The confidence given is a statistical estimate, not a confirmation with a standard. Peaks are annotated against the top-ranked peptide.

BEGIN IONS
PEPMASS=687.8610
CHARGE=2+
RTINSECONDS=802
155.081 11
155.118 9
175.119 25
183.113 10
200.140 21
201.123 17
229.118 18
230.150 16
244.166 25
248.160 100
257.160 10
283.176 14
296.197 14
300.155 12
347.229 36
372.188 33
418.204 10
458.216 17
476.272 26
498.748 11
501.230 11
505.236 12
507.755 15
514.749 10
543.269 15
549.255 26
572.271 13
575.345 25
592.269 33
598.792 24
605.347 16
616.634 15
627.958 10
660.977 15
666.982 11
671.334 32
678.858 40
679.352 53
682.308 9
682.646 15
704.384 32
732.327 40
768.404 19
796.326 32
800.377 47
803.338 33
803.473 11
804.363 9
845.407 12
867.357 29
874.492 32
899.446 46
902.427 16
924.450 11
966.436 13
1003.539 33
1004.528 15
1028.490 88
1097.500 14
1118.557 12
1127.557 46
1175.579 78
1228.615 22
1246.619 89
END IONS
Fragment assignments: 183.113 b2-17; 200.140 b2; 201.123 internal VT; 229.118 internal VE; 230.150 y2-18; 248.160 y2; 257.160 b3; 300.155 internal EAV; 347.229 y3; 372.188 b4; 476.272 y4; 501.230 b5; 514.749 b10(2+); 572.271 b6; 575.345 y5; 671.334 b7; 678.858 parent-18(2+); 679.352 parent-17(2+); 704.384 y6; 800.377 b8; 874.492 y8; 899.446 b9; 1003.539 y9; 1028.490 b10; 1118.557 y10; 1127.557 b11; 1175.579 y11; 1228.615 b12; 1246.619 y12
Matches:
* KAGDEAVEVEVTK [99%]
Mods: none | Chemical formula: C58H99N15O23 | Calculated mass: 1373.7038 Da | Matched intensity: 62% | Backbone bonds with an ion: 12 of 12 | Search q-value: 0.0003 | Residues whose order the peaks leave open: none

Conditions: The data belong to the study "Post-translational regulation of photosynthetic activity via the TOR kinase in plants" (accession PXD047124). The material is from Nicotiana benthamiana. Experimental condition: material: leaf; treatment: vehicle (DMSO). Protease used: trypsin. Measured on Q Exactive (HCD).